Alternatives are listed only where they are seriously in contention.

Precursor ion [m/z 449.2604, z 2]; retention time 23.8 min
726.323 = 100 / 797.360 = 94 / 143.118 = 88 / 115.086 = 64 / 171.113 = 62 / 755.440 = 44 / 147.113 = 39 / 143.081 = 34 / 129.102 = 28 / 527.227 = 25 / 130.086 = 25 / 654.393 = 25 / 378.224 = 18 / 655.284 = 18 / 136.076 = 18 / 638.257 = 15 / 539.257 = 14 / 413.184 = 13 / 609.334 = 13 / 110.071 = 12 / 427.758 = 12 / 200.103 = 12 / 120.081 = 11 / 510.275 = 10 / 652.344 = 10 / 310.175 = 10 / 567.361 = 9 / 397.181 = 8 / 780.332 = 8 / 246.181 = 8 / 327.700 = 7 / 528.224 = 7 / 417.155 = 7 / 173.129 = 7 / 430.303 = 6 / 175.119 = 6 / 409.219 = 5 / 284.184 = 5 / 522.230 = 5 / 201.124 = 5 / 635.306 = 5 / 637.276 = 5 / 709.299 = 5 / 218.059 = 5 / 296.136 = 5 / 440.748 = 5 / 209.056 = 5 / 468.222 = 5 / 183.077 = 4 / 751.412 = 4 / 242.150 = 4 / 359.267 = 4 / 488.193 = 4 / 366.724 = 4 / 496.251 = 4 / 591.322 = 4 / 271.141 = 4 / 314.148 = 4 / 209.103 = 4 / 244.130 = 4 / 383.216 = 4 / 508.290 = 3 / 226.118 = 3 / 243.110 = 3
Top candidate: (+43.01)-VTSHAIVK 0.85
Modified residues: carbamylation on the N-terminus
Molecular formula: C39H68N12O12
Calculated monoisotopic mass: 896.5080 Da
Bond coverage: 7 of 7
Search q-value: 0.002
Neutral mass: 896.506 Da
Residues whose order the peaks leave open: none
Annotated peaks: {"a1": 115.086, "y7": 755.440, "y1": 147.113, "b1": 143.081, "y1-18": 129.102, "y1-17": 130.086, "y6": 654.393, "y7(2+)": 378.224, "b5": 539.257, "imm H": 110.071, "b6": 652.344, "y5": 567.361, "internal-TSHA": 397.181, "y2": 246.181, "y6(2+)": 327.700, "y4": 430.303, "internal-SHAI": 409.219, "y5(2+)": 284.184, "internal-SHA": 296.136, "p-17(2+)": 440.748, "b4": 468.222, "b7": 751.412, "y3": 359.267, "b2": 244.130, "b2-18": 226.118}

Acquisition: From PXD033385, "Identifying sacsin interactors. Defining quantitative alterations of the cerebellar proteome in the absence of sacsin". The study covers Homo sapiens and Mus musculus. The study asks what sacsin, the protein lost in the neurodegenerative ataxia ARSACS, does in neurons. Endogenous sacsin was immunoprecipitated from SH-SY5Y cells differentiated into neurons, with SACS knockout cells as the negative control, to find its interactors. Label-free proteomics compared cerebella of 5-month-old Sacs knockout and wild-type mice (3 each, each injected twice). Recorded for this sample: strain: C57BL/6; material: cerebellum; genotype: wild type; extract: whole tissue lysate (8 M urea); method: Orbitrap Exploris 480. Proteolytic enzyme: trypsin. Fragmentation = HCD.